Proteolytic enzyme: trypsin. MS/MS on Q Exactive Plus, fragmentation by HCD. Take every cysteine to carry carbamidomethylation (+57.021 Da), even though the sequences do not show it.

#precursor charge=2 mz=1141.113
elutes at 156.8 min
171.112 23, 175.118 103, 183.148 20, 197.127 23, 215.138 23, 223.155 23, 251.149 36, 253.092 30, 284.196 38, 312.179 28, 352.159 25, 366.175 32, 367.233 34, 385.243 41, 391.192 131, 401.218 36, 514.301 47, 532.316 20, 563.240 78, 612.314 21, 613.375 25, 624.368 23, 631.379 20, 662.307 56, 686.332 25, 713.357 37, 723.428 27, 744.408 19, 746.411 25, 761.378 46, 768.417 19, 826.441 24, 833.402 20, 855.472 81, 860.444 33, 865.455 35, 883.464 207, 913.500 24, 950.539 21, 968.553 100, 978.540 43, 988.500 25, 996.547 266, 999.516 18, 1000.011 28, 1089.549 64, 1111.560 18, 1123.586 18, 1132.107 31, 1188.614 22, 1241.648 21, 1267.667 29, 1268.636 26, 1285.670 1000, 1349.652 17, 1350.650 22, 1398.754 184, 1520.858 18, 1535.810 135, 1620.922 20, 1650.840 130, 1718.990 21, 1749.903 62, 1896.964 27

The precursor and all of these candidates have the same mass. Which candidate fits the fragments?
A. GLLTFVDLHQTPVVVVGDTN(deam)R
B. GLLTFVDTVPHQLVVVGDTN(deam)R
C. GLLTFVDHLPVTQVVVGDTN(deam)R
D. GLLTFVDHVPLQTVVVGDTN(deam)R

Option C, GLLTFVDHLPVTQVVVGDTN(deam)R. Matched b and y ions: 22 for A, 21 for B, 26 for C and 24 for D.

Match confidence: near certain
Ion assignments: y1 at 175.118, y3 at 391.192, y5 at 563.240, y6 at 662.307, y7 at 761.378, y8 at 860.444, y9 at 988.500, y10 at 1089.549, y11 at 1188.614, y12 at 1285.670, y13 at 1398.754, y14 at 1535.810, y14^2 at 768.417, y15 at 1650.840, y16 at 1749.903, y17 at 1896.964, y18^2 at 999.516, b2 at 171.112, b3 at 284.196, b4 at 385.243, b5 at 532.316, b6 at 631.379, b7 at 746.411, b8 at 883.464, b9 at 996.547, b16 at 1718.990, y12-H2O at 1267.667, y12-NH3 at 1268.636, b4-H2O at 367.233, b5-H2O at 514.301, b6-H2O at 613.375, b8-H2O at 865.455, b9-H2O at 978.540, a8 at 855.472, a9 at 968.553, precursor-H2O^2 at 1132.107, internal PV at 197.127, internal LT at 215.138, internal HL-CO at 223.155, internal HL at 251.149, internal DH at 253.092, internal VDH at 352.159, internal DHL at 366.175, internal PVTQVV at 624.368, y18^2 M+1 at 1000.011